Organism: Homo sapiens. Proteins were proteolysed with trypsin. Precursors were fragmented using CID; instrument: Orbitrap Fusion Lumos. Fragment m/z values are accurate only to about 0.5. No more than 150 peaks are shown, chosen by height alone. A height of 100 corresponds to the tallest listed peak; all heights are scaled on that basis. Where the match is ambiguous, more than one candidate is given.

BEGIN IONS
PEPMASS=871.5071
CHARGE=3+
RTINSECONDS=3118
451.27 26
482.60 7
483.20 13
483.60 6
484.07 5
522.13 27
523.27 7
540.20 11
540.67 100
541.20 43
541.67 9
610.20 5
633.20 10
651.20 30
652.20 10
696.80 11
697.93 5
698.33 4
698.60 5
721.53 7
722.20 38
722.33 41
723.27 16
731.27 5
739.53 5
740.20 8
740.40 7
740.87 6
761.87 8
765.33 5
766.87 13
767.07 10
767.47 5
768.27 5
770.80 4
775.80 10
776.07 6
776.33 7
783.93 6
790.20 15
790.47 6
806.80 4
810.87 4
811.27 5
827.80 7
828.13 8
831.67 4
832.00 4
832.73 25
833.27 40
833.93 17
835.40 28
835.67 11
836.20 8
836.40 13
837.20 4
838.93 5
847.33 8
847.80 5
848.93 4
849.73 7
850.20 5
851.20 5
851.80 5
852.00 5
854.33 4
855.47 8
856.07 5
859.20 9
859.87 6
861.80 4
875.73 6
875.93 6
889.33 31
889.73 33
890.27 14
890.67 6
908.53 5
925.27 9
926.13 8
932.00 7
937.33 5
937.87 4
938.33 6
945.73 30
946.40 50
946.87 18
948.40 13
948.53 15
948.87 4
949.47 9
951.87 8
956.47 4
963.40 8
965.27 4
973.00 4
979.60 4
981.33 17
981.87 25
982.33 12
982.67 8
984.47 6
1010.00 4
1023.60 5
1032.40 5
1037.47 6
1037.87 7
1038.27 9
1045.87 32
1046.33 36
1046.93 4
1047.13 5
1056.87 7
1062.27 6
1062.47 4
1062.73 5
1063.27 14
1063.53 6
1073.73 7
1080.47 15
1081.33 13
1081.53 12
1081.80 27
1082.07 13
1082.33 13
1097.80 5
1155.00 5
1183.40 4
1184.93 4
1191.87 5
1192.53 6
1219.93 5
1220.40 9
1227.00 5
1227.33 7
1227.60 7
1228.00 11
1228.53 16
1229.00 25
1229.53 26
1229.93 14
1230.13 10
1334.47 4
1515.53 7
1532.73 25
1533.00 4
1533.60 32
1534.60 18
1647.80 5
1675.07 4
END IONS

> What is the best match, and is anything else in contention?
1) (tmtpro)-LK(tmtpro)DDPSQSANLLAEAK(tmtpro): 0.99

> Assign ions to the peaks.
451.27,y1
483.20,b3(2+)
522.13,y2
523.27,y2 iso1
540.67,b4(2+)
633.20,y3-H2O or b6(2+)
651.20,y3
652.20,y3 iso1
696.80,b7(2+)
722.33,y4
723.27,y4 iso1
766.87,y12(2+) or b9-H2O(2+)
775.80,b9(2+)
833.27,b10(2+)
835.40,y5
889.73,b11(2+)
946.40,b12(2+)
948.53,y6
981.87,b13(2+)
1046.33,b14(2+)
1080.47,b4
1081.33,b4 iso1
1081.80,b15(2+)
1532.73,y12

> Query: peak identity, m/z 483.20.
m/z 483.20 is identified as b3(2+), representing the first 3 residues (LKD), charge 2+.

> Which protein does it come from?
Immunoglobulin G-binding protein A (spa, P38507, Staphylococcus aureus), residues 187 to 202.